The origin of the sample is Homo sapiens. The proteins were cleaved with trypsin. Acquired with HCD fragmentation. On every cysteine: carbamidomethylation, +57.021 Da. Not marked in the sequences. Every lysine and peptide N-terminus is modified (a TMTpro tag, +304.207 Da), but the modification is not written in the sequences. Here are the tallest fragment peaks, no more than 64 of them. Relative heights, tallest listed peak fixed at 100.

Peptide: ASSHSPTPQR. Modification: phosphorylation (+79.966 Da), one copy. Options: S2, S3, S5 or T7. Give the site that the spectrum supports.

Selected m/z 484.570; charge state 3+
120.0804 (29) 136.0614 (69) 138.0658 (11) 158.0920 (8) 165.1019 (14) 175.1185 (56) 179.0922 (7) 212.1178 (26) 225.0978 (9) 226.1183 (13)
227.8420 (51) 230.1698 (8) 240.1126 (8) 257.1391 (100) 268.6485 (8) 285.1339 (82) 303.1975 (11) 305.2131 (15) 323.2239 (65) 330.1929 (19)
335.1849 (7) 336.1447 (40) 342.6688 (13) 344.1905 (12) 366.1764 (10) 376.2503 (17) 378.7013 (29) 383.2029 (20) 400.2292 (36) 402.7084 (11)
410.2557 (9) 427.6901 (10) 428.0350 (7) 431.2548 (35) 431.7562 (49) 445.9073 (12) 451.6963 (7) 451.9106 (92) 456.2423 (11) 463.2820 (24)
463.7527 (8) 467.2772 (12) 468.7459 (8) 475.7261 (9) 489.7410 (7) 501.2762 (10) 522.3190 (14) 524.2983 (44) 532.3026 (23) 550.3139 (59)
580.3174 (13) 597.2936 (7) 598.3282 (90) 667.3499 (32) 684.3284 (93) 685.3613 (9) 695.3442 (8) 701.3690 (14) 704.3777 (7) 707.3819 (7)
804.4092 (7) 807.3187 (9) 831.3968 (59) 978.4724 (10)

Placement on S5 fits b4++ at 344.1905, y7++ at 451.6963 and b3 at 550.3139; placement on S3 does not. On the basis of b5++ at 427.6901, y4 at 501.2762 and y5 at 598.3282, the site that fits is S5, not T7. The fragment evidence, b4++ at 344.1905, b2 at 463.2820 and b3 at 550.3139, agrees with S5 but not with S2. S5 is the modified position, so the peptide reads ASSHS[Phospho]PTPQR.

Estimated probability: 0.99
Peak identities: 175.1185 (y1 +R); 400.2292 (y3 +PQ); 501.2762 (y4 +T); 598.3282 (y5 +P); 451.6963 (y7++ +HS[Phospho]); 376.2503 (b1 +A); 463.2820 (b2 +S); 550.3139 (b3 +S); 344.1905 (b4++ +H); 427.6901 (b5++ +S[Phospho]); 158.0920 (y1-NH3); 383.2029 (y3-NH3); 580.3174 (y5-H2O); 667.3499 (y6-H3PO4); 804.4092 (y7-H3PO4); 402.7084 (y7-H3PO4++); 978.4724 (y9-H3PO4); 489.7410 (y9-H3PO4++); 532.3026 (b3-H2O); 335.1849 (b4-H2O++); 378.7013 (b5-H3PO4++); 522.3190 (a3); 451.9106 (precursor-H3PO4+++); 305.2131 (whole tag)